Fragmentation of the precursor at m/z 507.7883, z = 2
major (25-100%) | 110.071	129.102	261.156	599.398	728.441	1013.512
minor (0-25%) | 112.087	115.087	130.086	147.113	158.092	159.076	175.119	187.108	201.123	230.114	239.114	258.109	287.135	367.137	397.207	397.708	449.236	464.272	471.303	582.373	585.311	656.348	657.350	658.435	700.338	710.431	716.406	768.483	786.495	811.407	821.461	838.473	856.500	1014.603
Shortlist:
1) SAQEPARKK | 99%
Mods: none
Theoretical neutral mass: 1013.5618 Da
Bond coverage: 5 of 8
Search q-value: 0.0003
Taxon: Homo sapiens
Measured neutral mass: 1013.562 Da
Order not fixed by the main ion series: P5-K8
Fragment ions:
immonium R-NH3	112.087
y1-H2O	129.102
y1-NH3	130.086
y1	147.113
b2	159.076
b3	287.135
y8 2+	464.272
y5-NH3	582.373
y5	599.398
y6-H2O	710.431
y6	728.441
y7	856.500

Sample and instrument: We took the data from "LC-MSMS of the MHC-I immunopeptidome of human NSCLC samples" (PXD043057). Organism(s): Homo sapiens. Conditions of this sample: material: lung tumor tissue; clinical group: non-small cell lung carcinoma; extract: MHC class I immunoprecipitation (W6/32), eluted peptides. Data were acquired on peptides that had not been treated with a protease. Mass spectrometer: orbitrap.